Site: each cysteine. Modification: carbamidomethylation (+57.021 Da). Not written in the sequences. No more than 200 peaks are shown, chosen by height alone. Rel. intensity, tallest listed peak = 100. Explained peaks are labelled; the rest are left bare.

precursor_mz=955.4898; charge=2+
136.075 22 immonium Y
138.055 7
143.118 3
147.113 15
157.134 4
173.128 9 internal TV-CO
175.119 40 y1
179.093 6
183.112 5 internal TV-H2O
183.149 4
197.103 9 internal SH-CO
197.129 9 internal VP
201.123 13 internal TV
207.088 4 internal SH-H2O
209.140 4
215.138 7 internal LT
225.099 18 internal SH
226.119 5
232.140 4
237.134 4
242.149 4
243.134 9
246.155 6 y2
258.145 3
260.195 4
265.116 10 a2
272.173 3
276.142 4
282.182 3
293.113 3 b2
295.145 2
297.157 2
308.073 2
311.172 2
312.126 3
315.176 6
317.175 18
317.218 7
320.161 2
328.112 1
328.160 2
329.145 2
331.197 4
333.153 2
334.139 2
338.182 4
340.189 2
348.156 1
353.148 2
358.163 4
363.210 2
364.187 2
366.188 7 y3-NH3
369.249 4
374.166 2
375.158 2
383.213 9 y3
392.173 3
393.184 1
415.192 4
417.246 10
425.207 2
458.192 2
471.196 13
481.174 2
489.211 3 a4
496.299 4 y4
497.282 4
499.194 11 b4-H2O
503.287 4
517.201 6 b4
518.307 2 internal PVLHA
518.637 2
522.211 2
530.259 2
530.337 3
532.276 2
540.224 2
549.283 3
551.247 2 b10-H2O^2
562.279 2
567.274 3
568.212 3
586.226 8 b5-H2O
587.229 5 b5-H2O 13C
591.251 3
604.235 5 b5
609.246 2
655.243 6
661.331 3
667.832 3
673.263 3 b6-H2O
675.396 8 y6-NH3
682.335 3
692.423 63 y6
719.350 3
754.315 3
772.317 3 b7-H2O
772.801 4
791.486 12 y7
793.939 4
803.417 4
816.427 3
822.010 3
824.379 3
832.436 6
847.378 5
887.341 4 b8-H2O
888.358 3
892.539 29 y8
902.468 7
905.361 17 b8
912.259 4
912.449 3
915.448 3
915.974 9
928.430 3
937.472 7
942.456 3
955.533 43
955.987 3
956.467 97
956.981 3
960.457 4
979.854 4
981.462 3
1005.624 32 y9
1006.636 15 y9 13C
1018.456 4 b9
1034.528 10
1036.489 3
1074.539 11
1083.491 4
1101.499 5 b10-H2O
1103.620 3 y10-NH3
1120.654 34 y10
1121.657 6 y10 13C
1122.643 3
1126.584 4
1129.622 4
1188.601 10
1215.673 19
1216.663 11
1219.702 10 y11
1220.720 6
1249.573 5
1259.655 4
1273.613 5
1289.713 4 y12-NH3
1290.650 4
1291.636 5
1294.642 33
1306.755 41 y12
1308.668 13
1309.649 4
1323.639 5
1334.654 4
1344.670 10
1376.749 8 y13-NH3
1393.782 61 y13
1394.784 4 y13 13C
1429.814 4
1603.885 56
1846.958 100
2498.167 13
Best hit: EYSHSSVDLTVPVLHAR, probability 0.99
PTMs: none
Chemical formula: C84H132N24O27
Monoisotopic mass: 1908.9694 Da
Share of listed intensity explained: 41%
Backbone bonds with an ion: 13 of 16
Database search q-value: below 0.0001
Protein: NADH dehydrogenase [ubiquinone] 1 alpha subcomplex subunit 6 (c4297_g1_i1, A0A146MHS2)
Order not fixed by the main ion series: E1-Y2, S3-H4, P12-V13

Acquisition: The sample comes from Schistosoma mansoni. Recorded for this sample: material: male head; time: adult, 45 days after mouse infection; sex: male. The digest was prepared with trypsin.